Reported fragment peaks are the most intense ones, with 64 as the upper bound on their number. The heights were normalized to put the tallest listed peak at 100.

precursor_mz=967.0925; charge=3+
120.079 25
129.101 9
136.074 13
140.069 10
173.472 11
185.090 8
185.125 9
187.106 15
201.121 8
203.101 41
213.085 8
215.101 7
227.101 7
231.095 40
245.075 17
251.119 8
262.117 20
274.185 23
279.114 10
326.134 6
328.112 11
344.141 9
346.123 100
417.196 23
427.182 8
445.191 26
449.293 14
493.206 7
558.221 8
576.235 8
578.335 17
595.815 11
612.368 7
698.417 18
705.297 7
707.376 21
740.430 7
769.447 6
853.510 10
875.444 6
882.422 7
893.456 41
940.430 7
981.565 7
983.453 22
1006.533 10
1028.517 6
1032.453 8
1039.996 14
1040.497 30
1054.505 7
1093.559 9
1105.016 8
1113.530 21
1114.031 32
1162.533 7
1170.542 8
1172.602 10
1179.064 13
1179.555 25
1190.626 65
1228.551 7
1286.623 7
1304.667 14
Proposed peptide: TEDVMFISDNES(ph)FNPSLWEEQR(+10)K(+8)
Probability: 85%
Runners-up: TEDVMFIS(ph)DNESFNPSLWEEQR(+10)K(+8) (10%)
Modified residues: phosphorylation on S12, a heavy SILAC label on R22 and a heavy SILAC label on K23; Molecular formula: C110[13C]12H182N25[15N]6O46PS; Calculated mass: 2898.2538 Da; Share of listed intensity explained: 75%; Bond coverage: 11 of 22; Taxon: Homo sapiens; Measured neutral mass: 2898.256 Da
Assigned peaks, assuming the first:
- imm F, 120.079
- internal PS, 185.090
- internal DV-CO, 187.106
- internal IS, 201.121
- a2, 203.101
- b2-H2O, 213.085
- internal DV, 215.101
- b2, 231.095
- internal ED, 245.075
- internal MF-CO, 251.119
- internal FN, 262.117
- internal MF, 279.114
- internal EDV-H2O, 326.134
- b3-H2O, 328.112
- internal EDV, 344.141
- b3, 346.123
- a4, 417.196
- b4-H2O, 427.182
- b4, 445.191
- y3, 449.293
- internal DVMF, 493.206
- b5-H2O, 558.221
- b5, 576.235
- y4, 578.335
- y9(2+), 595.815
- y5, 707.376
- y6-H2O, 875.444
- y14-H3PO4(2+), 882.422
- y6, 893.456
- y16-H3PO4(2+), 983.453
- y7, 1006.533
- y17-H3PO4(2+), 1039.996
- y17-H3PO4(2+) isotope, 1040.497
- y18-H3PO4(2+), 1113.530
- y18-H3PO4(2+) isotope, 1114.031
- y9-H2O, 1172.602
- y9, 1190.626
- y10, 1304.667

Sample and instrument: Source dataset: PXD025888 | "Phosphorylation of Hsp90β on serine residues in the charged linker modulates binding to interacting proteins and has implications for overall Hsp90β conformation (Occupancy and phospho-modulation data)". Taxonomy: Homo sapiens. Data were collected on Orbitrap Fusion.